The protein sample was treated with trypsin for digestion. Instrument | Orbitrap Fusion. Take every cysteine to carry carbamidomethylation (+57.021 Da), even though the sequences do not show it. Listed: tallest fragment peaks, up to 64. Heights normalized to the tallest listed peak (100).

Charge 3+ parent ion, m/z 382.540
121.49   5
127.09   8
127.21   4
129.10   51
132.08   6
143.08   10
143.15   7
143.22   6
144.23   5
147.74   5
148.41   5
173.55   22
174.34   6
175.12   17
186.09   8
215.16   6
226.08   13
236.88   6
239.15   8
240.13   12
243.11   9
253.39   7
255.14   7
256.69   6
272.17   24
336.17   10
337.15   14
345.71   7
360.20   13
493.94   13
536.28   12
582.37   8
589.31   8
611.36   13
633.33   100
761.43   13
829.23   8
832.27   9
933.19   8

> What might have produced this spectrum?
AANQKPYTPR
Confidence: high

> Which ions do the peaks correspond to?
143.08 → b2
175.12 → y1
255.14 → y2-NH3
272.17 → y2
536.28 → y4
633.33 → y5
761.43 → y6

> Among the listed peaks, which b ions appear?
b2.